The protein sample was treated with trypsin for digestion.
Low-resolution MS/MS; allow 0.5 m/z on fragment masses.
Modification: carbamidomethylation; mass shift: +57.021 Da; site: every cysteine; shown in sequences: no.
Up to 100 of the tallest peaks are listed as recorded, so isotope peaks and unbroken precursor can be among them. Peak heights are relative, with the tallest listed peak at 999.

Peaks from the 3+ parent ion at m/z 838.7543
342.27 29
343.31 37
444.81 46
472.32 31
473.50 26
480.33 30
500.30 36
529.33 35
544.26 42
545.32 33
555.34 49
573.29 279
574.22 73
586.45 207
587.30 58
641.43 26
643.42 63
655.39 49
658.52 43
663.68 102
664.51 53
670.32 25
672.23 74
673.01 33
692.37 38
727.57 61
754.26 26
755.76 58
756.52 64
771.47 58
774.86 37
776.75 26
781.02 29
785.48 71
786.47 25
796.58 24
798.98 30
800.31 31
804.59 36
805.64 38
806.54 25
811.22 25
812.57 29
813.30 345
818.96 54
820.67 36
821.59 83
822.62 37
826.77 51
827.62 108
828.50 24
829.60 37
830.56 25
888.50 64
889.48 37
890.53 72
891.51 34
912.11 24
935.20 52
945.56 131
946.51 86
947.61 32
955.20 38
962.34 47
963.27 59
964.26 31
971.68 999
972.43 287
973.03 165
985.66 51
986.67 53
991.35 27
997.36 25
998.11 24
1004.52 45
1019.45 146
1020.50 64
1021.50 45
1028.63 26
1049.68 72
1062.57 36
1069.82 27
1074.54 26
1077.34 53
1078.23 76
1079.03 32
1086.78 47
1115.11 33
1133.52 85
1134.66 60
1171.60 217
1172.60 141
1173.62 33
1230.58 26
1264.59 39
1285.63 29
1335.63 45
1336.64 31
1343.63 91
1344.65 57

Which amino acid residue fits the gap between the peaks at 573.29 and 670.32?
Spacing 97.03 -> proline (P), residue mass 97.05.

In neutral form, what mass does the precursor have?
2513.241 Da, where the mass equals 3 times (m/z − 1.00728).

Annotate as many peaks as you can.
y3 = 343.31, y5 = 529.33, b5 = 573.29, b5 M+1 = 574.22, y11^2 = 586.45, b13-H2O^2 or b13-NH3^2 = 663.68, b6 = 670.32, y6 = 692.37, y16^2 = 813.30, y8 = 888.50, y8 M+1 = 889.48, y9 = 945.56, y9 M+1 = 946.51, y19^2 = 971.68, b9 = 1004.52, y10 = 1074.54, y11 = 1171.60, y11 M+1 = 1172.60, y12 = 1285.63, b13 = 1343.63, b13 M+1 = 1344.65

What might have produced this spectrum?
TKEDVPGYNGPANPEGPVYSVPVK (99%)

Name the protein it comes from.
Uncharacterized protein (CGI_10027089, K1QJG6), residues 321 to 344; the same sequence is also encoded elsewhere (other genes: 2).

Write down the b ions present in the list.
b5, b6, b9 and b13.